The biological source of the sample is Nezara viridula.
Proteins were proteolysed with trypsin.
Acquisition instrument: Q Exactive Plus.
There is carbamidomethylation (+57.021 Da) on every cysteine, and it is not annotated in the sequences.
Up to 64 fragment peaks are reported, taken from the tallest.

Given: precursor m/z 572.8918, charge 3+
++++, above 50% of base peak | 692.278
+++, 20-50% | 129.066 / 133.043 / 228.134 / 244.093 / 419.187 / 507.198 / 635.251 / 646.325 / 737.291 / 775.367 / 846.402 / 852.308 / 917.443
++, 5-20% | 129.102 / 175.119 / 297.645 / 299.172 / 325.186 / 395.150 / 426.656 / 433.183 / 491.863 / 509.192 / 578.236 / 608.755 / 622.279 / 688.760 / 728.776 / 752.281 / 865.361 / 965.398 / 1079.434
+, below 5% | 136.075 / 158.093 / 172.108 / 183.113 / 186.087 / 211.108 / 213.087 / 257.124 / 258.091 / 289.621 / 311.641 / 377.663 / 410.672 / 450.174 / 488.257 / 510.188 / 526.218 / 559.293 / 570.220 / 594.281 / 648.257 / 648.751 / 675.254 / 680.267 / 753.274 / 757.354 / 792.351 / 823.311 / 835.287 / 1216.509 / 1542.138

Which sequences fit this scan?
AGDPCHNLCGGAGCDR, 99%

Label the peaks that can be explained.
129.07 = b2 | 133.04 = immonium C(cam) | 158.09 = y1-NH3 | 175.12 = y1 | 186.09 = internal-GGA | 213.09 = internal-DP | 228.13 = internal-NL | 244.09 = b3 | 258.09 = internal-PC | 289.62 = y5++ | 395.15 = internal-PCH | 426.66 = y8++ | 433.18 = b8++ | 450.17 = y3 | 491.86 = y13+++ | 507.20 = y4 | 509.19 = internal-PCHN | 570.22 = b11++ | 578.24 = y5 | 608.76 = y11++ | 622.28 = internal-PCHNL | 635.25 = y6 | 675.25 = y7-NH3 | 688.76 = y12++ | 692.28 = y7 | 728.78 = y13-NH3++ | 737.29 = y13++ | 752.28 = b7 | 823.31 = y15++ | 835.29 = y8-NH3 | 852.31 = y8 | 865.36 = b8 | 965.40 = y9 | 1079.43 = y10 | 1216.51 = y11